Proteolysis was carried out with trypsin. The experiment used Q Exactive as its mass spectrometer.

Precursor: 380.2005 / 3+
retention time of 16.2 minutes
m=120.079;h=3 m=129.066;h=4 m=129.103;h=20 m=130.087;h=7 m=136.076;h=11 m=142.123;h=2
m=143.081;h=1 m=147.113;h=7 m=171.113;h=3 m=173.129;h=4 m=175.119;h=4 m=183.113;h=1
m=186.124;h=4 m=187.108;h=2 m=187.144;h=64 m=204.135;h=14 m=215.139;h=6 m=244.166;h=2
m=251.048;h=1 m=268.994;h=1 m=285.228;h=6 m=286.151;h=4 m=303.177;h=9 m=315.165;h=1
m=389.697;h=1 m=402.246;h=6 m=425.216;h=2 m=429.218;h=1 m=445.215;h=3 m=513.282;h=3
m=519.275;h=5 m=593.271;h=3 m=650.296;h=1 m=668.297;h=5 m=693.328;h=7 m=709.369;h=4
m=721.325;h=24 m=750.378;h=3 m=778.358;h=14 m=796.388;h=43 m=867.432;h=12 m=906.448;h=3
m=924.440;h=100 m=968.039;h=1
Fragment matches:
147.113	y1
204.135	y2
709.369	y6
796.388	y7
867.432	y8
924.440	y9
519.275	y10 2+
215.139	b2
129.103	y1-H2O
130.087	y1-NH3
186.124	y2-H2O
187.108	y2-NH3
315.165	y3-H2O
389.697	y7-H2O 2+
425.216	y8-H2O 2+
906.448	y9-H2O
187.144	a2
244.166	a3
129.066	internal GA
171.113	internal LG
136.076	immonium Y
Candidates: {"TLGASGRYEGK": 0.99}
Chemical formula: C48H79N15O17; Mass error: +1.6 ppm; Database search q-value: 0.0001; Precursor neutral mass: 1137.580 Da; Order taken from the database: G6-E9